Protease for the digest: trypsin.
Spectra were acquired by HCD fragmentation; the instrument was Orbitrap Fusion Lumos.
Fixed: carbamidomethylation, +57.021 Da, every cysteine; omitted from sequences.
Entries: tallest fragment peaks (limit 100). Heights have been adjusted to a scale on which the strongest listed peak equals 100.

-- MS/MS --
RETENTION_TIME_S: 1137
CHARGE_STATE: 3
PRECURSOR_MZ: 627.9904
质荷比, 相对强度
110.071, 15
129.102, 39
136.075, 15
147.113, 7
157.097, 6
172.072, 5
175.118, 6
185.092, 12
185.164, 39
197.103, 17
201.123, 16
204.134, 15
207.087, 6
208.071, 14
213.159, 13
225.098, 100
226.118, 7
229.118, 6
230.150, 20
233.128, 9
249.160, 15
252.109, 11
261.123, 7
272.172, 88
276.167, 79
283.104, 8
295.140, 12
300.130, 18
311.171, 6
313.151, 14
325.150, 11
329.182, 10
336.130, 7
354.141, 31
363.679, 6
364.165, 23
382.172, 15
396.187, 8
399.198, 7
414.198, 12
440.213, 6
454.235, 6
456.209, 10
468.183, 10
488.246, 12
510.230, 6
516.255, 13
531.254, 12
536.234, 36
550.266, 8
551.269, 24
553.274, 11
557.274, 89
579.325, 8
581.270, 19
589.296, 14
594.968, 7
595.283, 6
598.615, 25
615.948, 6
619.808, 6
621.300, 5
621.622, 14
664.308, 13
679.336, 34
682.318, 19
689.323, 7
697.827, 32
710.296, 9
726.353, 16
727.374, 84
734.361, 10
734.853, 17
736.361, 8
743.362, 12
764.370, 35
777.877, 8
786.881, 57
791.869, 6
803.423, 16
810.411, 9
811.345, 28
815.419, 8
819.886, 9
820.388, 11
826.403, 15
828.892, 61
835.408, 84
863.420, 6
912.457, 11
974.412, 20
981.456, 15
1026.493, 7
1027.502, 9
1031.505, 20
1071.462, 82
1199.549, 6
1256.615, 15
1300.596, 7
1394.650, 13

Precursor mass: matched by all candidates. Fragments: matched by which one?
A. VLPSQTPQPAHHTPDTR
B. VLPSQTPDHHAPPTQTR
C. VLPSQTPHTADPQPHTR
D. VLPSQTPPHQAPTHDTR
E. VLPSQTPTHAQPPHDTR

A, VLPSQTPQPAHHTPDTR.

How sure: 99%
Peak annotations:
110.07,H immonium
175.12,y1
185.16,a2
213.16,b2
276.17,y2
295.14,int(PSQ-H2O)
313.15,int(PSQ)
363.68,y6++
414.20,int(PSQT)
488.25,y4
516.26,y9++
557.27,y15+++
589.30,y5
594.97,y16+++
619.81,y11-H2O++
679.34,y12++
726.35,y6
734.36,y13-H2O++
734.85,y13-NH3++
743.36,y13++
777.88,y14-H2O++
786.88,y14++
826.40,y15-H2O++
835.41,y15++
863.42,y7
1031.51,y9
1256.62,y11